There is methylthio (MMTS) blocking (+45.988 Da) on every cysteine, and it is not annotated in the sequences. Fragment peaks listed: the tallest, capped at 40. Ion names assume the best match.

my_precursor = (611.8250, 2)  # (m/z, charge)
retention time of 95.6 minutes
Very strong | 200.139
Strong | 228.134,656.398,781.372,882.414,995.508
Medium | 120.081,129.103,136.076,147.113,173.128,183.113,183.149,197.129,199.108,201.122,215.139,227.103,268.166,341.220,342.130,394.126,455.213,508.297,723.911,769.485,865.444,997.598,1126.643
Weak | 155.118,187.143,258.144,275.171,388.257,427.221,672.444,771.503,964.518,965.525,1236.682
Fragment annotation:
mz,ion
200.139,a2+
781.372,y6+
228.134,b2+
882.414,y7+
995.508,y8+
341.220,b3+
147.113,y1+
120.081,imm(F)
199.108,int(TP)
215.139,int(LT)
394.126,int(PCF)
197.129,int(LT-H2O)
129.103,y1-H2O+
187.143,int(LT-CO)
275.171,y2+
258.144,y2-NH3+
388.257,y3+
Sequence: NLLTPCFIQK
Confidence: 99%
Modified residues: only the fixed ones
Chemical formula: C55H91N13O14S2
Monoisotopic mass: 1221.6250 Da
Mass error: +8.5 ppm
Backbone bonds with an ion: 6 of 9
Order not fixed by the main ion series: N1-L2, P5-F7

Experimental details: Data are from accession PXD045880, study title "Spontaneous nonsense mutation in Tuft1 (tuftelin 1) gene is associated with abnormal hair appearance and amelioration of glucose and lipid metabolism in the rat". Sample species: Rattus norvegicus. Conditions of this sample: strain: BXH6 recombinant inbred; material: liver; genotype: wild type. Protease for the digest: trypsin. Peptides were fragmented with HCD and the spectra were recorded on Orbitrap Exploris 480.